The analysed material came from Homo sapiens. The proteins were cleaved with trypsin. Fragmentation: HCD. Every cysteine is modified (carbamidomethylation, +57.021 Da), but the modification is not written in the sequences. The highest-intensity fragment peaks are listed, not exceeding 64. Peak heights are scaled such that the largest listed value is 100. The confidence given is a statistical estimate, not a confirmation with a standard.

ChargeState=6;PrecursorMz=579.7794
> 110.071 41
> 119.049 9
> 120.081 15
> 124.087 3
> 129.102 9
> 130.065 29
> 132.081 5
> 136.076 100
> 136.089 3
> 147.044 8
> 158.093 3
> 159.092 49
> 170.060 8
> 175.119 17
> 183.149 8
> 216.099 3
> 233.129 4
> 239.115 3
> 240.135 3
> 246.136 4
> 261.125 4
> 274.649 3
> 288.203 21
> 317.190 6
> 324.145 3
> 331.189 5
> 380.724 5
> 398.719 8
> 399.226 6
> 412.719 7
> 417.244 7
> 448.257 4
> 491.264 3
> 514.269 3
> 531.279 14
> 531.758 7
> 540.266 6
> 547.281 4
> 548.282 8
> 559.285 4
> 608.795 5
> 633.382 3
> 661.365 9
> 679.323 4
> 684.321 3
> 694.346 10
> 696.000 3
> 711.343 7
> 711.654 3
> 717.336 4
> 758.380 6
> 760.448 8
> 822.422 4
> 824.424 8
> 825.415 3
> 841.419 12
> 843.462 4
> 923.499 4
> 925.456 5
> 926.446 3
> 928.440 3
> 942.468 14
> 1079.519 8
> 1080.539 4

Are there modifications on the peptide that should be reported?
Modified: yes (oxidation on M14).

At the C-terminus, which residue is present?
That is arginine (R).

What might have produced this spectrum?
YPIEHGIITNWDDM[Oxidation]EKIWHHTFYNELR (99%)

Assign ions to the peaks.
110.071 (immonium H) | 120.081 (immonium F) | 136.076 (immonium Y) | 158.093 (y1-17) | 159.092 (immonium W) | 175.119 (y1) | 216.099 (internal TN) | 233.129 (a2) | 239.115 (internal HT) | 261.125 (b2) | 288.203 (y2) | 324.145 (internal WH) | 417.244 (y3) | 514.269 (y4-17) | 531.279 (y4) | 531.758 (y8-17^2) | 540.266 (y8^2) | 608.795 (y9^2) | 679.323 (b6-18) | 694.346 (y5) | 711.343 (b12-18^2) | 717.336 (y16^3) | 758.380 (y11^2) | 822.422 (y12^2) | 841.419 (y6) | 923.499 (b8) | 925.456 (y7-17) | 926.446 (y21^3) | 942.468 (y7) | 1079.519 (y8)

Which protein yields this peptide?
Actin, alpha skeletal muscle (ACTA1, P68133), residues 71 to 97 (shared; other genes: 1).

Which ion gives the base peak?
Assignment for m/z 136.076: immonium Y, i.e. the immonium ion of tyrosine.

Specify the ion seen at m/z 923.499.
m/z 923.499 corresponds to b8, i.e. the first 8 residues (YPIEHGII), charge 1+.